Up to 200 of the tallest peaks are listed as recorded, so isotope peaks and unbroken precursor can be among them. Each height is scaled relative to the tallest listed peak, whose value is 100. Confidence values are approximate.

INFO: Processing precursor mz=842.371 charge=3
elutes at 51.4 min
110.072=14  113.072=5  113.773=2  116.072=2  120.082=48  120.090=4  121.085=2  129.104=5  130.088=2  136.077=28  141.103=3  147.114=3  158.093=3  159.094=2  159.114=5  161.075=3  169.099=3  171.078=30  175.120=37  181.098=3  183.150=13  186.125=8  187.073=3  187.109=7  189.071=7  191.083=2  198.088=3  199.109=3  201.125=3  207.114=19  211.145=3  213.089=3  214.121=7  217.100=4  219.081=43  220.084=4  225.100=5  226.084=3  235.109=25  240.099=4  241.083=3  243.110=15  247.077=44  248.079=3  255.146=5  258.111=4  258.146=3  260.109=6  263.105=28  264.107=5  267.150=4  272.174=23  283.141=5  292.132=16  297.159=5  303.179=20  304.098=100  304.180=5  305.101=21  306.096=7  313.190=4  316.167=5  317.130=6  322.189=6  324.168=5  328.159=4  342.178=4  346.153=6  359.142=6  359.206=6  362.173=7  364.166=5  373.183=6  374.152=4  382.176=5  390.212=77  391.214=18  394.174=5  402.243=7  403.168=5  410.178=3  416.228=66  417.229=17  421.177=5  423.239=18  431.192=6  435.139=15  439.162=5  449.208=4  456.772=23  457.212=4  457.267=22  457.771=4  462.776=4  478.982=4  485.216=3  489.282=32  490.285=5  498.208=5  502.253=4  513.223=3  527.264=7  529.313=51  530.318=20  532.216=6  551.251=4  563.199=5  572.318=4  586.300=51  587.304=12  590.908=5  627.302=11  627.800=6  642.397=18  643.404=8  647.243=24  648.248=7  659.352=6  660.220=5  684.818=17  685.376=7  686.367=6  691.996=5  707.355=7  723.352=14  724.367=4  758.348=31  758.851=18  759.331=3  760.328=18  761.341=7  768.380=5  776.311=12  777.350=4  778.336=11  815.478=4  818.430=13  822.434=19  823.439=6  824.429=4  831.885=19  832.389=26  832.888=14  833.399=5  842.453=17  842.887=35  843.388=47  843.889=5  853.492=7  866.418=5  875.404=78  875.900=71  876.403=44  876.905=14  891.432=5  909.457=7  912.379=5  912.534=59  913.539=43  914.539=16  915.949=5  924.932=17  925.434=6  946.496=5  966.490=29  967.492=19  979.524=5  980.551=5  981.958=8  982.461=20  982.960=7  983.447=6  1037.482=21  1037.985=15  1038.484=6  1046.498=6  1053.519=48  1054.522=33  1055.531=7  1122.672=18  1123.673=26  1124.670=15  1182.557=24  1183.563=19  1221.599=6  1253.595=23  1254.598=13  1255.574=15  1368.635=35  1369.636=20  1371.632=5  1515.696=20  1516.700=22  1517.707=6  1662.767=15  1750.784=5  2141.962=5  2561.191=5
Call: DMGMQNVSFFDAESGSHVYTFR
How sure: confident, 99%
Molecular formula: C110H157N29O36S2; Theoretical neutral mass: 2524.0787 Da; Share of listed intensity explained: 54%; Bond coverage: 20 of 21
Peak labels: 110.072 [immonium H]; 120.082 [immonium F]; 121.085 [immonium F M+1]; 136.077 [immonium Y]; 158.093 [y1-NH3]; 159.114 [int(VS-CO)]; 161.075 [int(MG-CO)]; 169.099 [int(VS-H2O)]; 175.120 [y1]; 186.125 [int(NV-CO)]; 187.073 [int(DA)]; 187.109 [int(VS)]; 189.071 [int(MG)]; 207.114 [int(SF-CO)]; 214.121 [int(NV)]; 217.100 [int(SF-H2O)]; 219.081 [a2]; 220.084 [a2 M+1]; 225.100 [int(SH)]; 235.109 [int(SF)]; 243.110 [int(QN)]; 247.077 [b2]; 248.079 [b2 M+1]; 260.109 [int(MQ)]; 263.105 [int(FD)]; 264.107 [int(FD) M+1]; 304.098 [b3]; 304.180 [y2-H2O]; 305.101 [b3 M+1]; 317.130 [int(GMQ)]; 322.189 [y2]; 324.168 [int(SHV)]; 342.178 [int(QNV)]; 364.166 [int(SFF-H2O)]; 374.152 [int(MQN)]; 382.176 [int(SFF)]; 423.239 [y3]; 435.139 [b4]; 527.264 [y9^2+]; 563.199 [b5]; 586.300 [y4]; 587.304 [y4 M+1]; 627.302 [y11^2+]; 627.800 [y11^2+ M+1]; 660.220 [b6-NH3]; 684.818 [y12^2+]; 685.376 [y5]; 758.348 [y13^2+]; 758.851 [y13^2+ M+1]; 776.311 [b7]; 822.434 [y6]; 823.439 [y6 M+1]; 831.885 [y14^2+]; 832.389 [y14^2+ M+1]; 832.888 [y14^2+ M+2]; 875.404 [y15^2+]; 875.900 [y15^2+ M+1]; 876.403 [y15^2+ M+2]; 876.905 [y15^2+ M+3]; 909.457 [y7]; 924.932 [y16^2+]; 925.434 [y16^2+ M+1]; 966.490 [y8]; 967.492 [y8 M+1]; 981.958 [y17^2+]; 1037.482 [y18-NH3^2+]; 1037.985 [y18-NH3^2+ M+1]; 1038.484 [y18-NH3^2+ M+2]; 1053.519 [y9]; 1054.522 [y9 M+1]; 1055.531 [y9 M+2]; 1182.557 [y10]; 1183.563 [y10 M+1]; 1253.595 [y11]; 1254.598 [y11 M+1]; 1368.635 [y12]; 1369.636 [y12 M+1]; 1515.696 [y13]; 1516.700 [y13 M+1]; 1517.707 [y13 M+2]; 1662.767 [y14]

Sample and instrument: The sample is from Homo sapiens. For these spectra the fragmentation method was HCD.